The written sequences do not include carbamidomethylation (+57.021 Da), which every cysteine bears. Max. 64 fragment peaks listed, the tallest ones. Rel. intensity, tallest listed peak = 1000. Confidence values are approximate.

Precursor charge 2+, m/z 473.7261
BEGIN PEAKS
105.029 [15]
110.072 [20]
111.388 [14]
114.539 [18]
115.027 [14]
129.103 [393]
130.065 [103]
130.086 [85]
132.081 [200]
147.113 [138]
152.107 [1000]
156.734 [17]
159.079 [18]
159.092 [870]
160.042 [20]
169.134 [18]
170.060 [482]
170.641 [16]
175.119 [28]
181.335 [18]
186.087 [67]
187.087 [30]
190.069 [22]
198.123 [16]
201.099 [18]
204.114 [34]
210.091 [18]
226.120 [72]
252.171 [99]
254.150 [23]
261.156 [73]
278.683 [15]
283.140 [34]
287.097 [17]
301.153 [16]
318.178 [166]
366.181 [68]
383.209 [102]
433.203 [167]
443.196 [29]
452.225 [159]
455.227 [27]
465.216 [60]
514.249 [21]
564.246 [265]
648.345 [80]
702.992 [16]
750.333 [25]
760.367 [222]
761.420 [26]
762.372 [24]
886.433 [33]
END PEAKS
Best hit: WK[Crotonyl]MDGNK 99%
Mods: crotonylation on K2; Molecular formula: C42H63N11O12S; Monoisotopic mass: 945.4378 Da; Intensity explained: 49%; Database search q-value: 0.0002; Organism: Escherichia coli; Measured neutral mass: 945.438 Da
Peak assignments: y1 +K (147.11), y2 +N (261.16), y3 +G (318.18), y4 +D (433.20), y5 +M (564.25), y6 +K[Crotonyl] (760.37), b2 +WK[Crotonyl] (383.21), b3 +M (514.25), y1-H2O (129.10), y1-NH3 (130.09), y3-NH3 (301.15), b2-NH3 (366.18), parent-NH3(2+) (465.22), internal DGN (287.10), internal K[Crotonyl]MD (443.20), immonium W (159.09)

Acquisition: The sample was prepared from Escherichia coli. Recorded for this sample: material: whole-cell protein; genotype: wild type; extract: crotonyl-lysine peptide enrichment. Digested with trypsin. For these measurements the instrument was Q Exactive and fragmentation was done by HCD.